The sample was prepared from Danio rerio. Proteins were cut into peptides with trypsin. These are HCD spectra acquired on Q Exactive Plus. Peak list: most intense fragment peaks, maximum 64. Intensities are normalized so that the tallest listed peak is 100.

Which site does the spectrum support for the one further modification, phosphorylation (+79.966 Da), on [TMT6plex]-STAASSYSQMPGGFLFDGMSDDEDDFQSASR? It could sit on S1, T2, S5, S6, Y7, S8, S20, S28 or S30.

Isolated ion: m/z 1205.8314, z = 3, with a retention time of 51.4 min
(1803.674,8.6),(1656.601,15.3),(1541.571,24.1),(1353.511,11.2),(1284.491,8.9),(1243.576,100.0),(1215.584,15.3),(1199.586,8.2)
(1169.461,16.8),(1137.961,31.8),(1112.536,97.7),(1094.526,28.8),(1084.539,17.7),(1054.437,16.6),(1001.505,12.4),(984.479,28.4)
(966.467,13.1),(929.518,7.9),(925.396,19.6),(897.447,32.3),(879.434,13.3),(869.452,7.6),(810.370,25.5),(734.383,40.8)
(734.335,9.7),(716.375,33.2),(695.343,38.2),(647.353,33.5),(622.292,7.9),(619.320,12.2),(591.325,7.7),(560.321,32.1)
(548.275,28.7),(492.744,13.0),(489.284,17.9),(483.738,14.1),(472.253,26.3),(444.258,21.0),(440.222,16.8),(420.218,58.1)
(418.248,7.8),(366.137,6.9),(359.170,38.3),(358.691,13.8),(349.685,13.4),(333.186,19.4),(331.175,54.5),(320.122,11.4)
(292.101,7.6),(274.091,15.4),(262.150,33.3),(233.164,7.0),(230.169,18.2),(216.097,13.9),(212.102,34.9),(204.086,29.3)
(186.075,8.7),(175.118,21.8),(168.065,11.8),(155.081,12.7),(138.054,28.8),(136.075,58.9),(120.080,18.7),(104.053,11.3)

Evidence: y4+ at 420.218, y5+ at 548.275 and y6+ at 695.343. Fits S20. Does not fit S28. Compatible with y2+ at 262.150, y4+ at 420.218 and y6+ at 695.343: S20. Not compatible: S30. Looking at b8+ at 984.479, b9+ at 1112.536 and b10+ at 1243.576, the match is with S20, not with S8. The modified residue is S20: [TMT6plex]-STAASSYSQMPGGFLFDGMS[Phospho]DDEDDFQSASR.

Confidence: 99%
Fragment assignments:
m/z 175.118: y1+
m/z 262.150: y2+
m/z 333.186: y3+
m/z 420.218: y4+
m/z 548.275: y5+
m/z 695.343: y6+
m/z 810.370: y7+
m/z 925.396: y8+
m/z 1054.437: y9+
m/z 1169.461: y10+
m/z 1284.491: y11+
m/z 418.248: b2+
m/z 489.284: b3+
m/z 560.321: b4+
m/z 647.353: b5+
m/z 734.383: b6+
m/z 897.447: b7+
m/z 984.479: b8+
m/z 1112.536: b9+
m/z 1243.576: b10+
m/z 1353.511: y12-H3PO4+
m/z 1541.571: y14-H3PO4+
m/z 1656.601: y15-H3PO4+
m/z 1803.674: y16-H3PO4+
m/z 1137.961: y21-H3PO4++
m/z 716.375: b6-H2O+
m/z 879.434: b7-H2O+
m/z 966.467: b8-H2O+
m/z 1094.526: b9-H2O+
m/z 869.452: a7+
m/z 1084.539: a9+
m/z 1215.584: a10+
m/z 155.081: internal PG
m/z 212.102: internal PGG
m/z 216.097: internal SQ
m/z 320.122: internal FDG
m/z 359.170: internal PGGF
m/z 472.253: internal PGGFL
m/z 619.320: internal PGGFLF
m/z 104.053: M immonium
m/z 120.080: F immonium
m/z 136.075: Y immonium
m/z 230.169: intact tag